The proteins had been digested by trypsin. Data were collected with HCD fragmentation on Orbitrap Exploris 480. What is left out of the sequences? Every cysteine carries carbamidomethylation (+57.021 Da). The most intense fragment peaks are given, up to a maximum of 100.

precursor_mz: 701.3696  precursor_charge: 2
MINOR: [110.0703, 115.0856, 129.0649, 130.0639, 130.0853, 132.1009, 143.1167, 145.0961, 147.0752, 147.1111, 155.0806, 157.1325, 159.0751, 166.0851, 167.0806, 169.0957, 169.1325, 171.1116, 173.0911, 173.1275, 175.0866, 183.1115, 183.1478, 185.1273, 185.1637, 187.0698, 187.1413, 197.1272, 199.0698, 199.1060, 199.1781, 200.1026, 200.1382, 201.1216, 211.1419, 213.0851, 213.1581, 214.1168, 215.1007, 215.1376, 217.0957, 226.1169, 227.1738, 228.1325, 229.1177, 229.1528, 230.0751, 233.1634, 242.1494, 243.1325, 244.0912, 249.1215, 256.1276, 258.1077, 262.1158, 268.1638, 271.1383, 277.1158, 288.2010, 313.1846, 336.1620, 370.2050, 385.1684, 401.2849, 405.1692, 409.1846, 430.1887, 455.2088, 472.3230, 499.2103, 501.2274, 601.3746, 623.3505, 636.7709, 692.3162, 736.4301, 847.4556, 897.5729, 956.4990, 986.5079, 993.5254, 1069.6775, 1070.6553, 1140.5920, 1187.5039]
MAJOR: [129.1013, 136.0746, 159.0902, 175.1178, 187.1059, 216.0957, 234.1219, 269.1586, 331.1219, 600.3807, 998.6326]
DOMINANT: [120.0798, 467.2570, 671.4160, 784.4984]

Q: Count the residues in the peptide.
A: It contains 12 residues.

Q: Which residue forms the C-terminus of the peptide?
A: Leucine or isoleucine (L/I)

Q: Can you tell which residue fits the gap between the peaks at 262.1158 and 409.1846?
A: Gap: 147.0688 | Match: phenylalanine (F) | Residue mass: 147.0684

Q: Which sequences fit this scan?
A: NFFEQLGVPTHL 90%

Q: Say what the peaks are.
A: 120.0798 immonium F; 467.2570 y4; 234.1219 a2; 269.1586 y2; 262.1158 b2; 110.0703 immonium H; 409.1846 b3; 623.3505 y6; 1140.5920 y10; 132.1009 y1; 336.1620 PTH internal; 736.4301 y7; 847.4556 y8-17; 993.5254 y9; 370.2050 y3